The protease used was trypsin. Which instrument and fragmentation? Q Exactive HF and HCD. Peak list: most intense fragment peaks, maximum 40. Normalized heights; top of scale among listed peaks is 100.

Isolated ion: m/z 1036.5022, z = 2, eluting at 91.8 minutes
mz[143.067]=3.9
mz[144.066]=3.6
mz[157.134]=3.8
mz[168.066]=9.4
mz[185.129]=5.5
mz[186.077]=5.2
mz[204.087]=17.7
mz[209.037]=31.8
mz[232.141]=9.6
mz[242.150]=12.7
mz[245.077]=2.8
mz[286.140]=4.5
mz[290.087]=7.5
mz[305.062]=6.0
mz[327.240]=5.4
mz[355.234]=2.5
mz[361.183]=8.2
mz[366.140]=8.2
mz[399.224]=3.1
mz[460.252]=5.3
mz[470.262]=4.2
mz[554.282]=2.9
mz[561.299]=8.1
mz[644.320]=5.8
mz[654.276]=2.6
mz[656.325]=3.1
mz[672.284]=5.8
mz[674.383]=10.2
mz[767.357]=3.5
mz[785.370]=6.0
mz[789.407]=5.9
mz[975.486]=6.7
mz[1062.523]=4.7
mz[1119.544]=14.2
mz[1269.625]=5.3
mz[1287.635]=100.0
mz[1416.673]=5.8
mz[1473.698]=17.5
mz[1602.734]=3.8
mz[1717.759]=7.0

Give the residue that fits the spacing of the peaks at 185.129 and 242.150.
Measured gap 57.021 versus residue mass 57.021: a match to glycine (G).

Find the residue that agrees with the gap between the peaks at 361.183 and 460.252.
Gap: 99.069 | Match: valine (V) | Residue mass: 99.068

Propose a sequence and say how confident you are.
ALGLDEGEPAGSWDLTVEGR, 99%

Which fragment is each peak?
y2 (232.141) | y3 (361.183) | y4 (460.252) | y5 (561.299) | y6 (674.383) | y7 (789.407) | y8 (975.486) | y9 (1062.523) | y10 (1119.544) | y12 (1287.635) | y12^2 (644.320) | y13 (1416.673) | y14 (1473.698) | y15 (1602.734) | y16 (1717.759) | b2 (185.129) | b3 (242.150) | b4 (355.234) | b5 (470.262) | b7 (656.325) | b8 (785.370) | y12-H2O (1269.625) | b8-H2O (767.357) | a2 (157.134) | a4 (327.240) | internal DE (245.077) | internal GLD (286.140) | internal LGLD (399.224)

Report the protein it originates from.
Carboxypeptidase N subunit 2 (Cpn2, Q9DBB9), residues 456 to 475.

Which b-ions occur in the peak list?
b2, b3, b4, b5, b7 and b8.

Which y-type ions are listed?
y2, y3, y4, y5, y6, y7, y8, y9, y10, y12, y13, y14, y15 and y16.